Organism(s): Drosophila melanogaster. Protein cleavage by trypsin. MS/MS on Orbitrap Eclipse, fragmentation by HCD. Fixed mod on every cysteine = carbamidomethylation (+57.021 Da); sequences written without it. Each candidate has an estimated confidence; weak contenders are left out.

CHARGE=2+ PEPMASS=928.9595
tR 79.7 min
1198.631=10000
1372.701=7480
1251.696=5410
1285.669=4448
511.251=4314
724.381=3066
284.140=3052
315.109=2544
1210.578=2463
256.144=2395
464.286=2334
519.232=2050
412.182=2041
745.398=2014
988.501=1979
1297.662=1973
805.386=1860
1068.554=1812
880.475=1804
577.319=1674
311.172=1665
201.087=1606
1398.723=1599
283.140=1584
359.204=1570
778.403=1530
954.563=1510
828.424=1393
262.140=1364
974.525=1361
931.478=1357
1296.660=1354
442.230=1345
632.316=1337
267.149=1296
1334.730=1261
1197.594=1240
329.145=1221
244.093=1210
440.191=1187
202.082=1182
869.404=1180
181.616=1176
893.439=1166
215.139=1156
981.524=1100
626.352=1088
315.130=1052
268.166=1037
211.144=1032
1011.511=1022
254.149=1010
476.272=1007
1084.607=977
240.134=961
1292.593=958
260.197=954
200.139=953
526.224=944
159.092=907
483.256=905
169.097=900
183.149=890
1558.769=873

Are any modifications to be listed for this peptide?
No modification to report.

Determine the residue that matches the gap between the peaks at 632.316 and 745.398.
Taking the difference yields 113.082, in agreement with leucine or isoleucine (L/I), residue mass 113.084.

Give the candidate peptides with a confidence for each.
SNPWSSPLGWLLCPSR (confidence 0.99)

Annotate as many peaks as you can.
159.092 is immonium W; 202.082 is b2; 268.166 is internal-PLG; 359.204 is y3; 519.232 is y4; 632.316 is y5; 745.398 is y6; 828.424 is y14²⁺; 869.404 is b8; 931.478 is y7; 988.501 is y8; 1198.631 is y10; 1285.669 is y11; 1372.701 is y12; 1558.769 is y13

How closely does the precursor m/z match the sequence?
The error is +0.3 ppm relative to the theoretical m/z of 928.9592.

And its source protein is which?
Ran-binding proteins 9/10 homolog (RanBPM, Q4Z8K6), residues 889 to 904; the same sequence is also encoded elsewhere (other genes: 2).

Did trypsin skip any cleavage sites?
No missed sites.

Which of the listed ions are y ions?
y3, y4, y5, y6, y7, y8, y10, y11, y12, y13 and y14.